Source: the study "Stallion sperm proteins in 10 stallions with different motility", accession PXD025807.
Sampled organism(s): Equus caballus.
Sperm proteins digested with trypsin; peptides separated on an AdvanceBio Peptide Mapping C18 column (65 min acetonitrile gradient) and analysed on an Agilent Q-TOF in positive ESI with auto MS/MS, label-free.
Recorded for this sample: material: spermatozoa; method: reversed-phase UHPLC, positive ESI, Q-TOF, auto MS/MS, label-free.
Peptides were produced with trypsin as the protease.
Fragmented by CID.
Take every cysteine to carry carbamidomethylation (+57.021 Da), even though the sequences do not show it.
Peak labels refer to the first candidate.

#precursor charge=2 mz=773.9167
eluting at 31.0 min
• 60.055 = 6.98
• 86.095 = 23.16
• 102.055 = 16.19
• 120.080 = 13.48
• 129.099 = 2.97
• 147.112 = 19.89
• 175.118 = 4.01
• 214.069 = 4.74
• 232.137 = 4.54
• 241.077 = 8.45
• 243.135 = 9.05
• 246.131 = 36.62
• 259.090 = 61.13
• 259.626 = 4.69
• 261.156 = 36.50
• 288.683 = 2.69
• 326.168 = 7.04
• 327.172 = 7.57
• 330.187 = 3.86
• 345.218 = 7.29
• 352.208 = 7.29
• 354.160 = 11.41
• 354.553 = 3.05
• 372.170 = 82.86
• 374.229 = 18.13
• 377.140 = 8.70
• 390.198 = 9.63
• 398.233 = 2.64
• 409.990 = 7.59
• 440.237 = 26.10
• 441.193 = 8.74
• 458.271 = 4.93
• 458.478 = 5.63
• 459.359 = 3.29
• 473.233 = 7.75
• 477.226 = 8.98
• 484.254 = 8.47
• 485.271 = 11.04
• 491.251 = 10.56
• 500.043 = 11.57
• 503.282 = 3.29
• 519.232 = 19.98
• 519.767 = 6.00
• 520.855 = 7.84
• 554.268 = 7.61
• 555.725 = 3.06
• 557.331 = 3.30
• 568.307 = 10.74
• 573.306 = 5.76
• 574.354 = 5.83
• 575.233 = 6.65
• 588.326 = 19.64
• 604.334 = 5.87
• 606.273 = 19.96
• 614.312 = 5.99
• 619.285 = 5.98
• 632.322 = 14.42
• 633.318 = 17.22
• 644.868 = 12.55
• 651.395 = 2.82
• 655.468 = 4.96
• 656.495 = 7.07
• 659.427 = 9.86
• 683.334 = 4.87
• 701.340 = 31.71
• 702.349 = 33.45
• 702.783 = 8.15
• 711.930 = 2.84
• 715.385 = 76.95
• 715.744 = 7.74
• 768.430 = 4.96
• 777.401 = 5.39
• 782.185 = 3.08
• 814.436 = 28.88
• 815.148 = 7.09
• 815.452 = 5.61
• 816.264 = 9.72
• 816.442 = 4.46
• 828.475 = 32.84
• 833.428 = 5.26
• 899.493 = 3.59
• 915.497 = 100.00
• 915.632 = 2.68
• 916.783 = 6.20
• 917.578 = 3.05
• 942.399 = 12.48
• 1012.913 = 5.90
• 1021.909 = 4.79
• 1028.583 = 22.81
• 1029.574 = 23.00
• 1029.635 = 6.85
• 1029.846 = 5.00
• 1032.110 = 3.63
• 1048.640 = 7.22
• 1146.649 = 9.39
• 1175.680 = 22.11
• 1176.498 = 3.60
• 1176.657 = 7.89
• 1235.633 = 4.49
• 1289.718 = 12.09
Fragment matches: 175.118 y_1, 232.137 y_2, 345.218 y_3, 715.385 y_6, 828.475 y_7, 915.497 y_8, 1028.583 y_9, 588.326 y_10^2, 644.868 y_11^2, 259.090 b_2, 372.170 b_3, 519.232 b_4, 632.322 b_5, 241.077 b_2-H2O, 354.160 b_3-H2O, 614.312 b_5-H2O, 701.340 b_6-H2O, 814.436 b_7-H2O, 102.055 a_1, 261.156 int. IF, 390.198 int. EIF, 484.254 int. IPCI, 503.282 int. EIFL, 86.095 immonium L/I, 120.080 immonium F
Peptide candidates: {"EEIFLSIPCILGR": 0.99}
Calculated monoisotopic mass: 1545.8225 Da; Error: -2.4 ppm; Intensity explained: 51%; Protein: L-lactate dehydrogenase (LDHC, A0A5F5PIH4); Protein positions: 285-297; Organism: Equus caballus; Residues whose order the peaks leave open: P8-I10